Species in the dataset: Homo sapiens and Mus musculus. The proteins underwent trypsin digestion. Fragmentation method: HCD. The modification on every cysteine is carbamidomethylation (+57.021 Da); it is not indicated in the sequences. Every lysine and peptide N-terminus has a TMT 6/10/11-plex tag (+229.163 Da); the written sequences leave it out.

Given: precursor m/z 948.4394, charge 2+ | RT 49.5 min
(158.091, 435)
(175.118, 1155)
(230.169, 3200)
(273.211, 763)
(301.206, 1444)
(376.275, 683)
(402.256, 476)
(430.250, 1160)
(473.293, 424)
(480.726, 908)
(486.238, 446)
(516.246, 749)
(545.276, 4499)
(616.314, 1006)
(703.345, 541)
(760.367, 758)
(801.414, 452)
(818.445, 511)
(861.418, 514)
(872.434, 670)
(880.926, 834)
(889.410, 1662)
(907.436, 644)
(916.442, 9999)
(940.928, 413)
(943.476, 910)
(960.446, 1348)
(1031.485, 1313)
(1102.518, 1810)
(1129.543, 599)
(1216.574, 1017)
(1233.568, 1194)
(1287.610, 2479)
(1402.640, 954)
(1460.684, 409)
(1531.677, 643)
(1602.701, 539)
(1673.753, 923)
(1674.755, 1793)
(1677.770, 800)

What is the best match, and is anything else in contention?
- AEDASGEAAAMLNNM[Oxidation]R	0.95
- AEDASGEAAAM[Oxidation]LNNMR	0.05

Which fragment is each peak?
158.091 y1-NH3, 175.118 y1, 230.169 intact tag, 273.211 a1, 301.206 b1, 402.256 a2, 430.250 b2, 486.238 y4-CH4SO, 545.276 b3, 616.314 b4, 703.345 b5, 760.367 b6, 861.418 a7, 872.434 y8-CH4SO, 889.410 b7, 916.442 precursor-CH4SO++, 943.476 y9-CH4SO, 960.446 b8, 1031.485 b9, 1102.518 b10, 1129.543 y11-CH4SO, 1216.574 y12-CH4SO, 1233.568 b11, 1287.610 y13-CH4SO, 1402.640 y14-CH4SO, 1460.684 b13, 1531.677 y15-CH4SO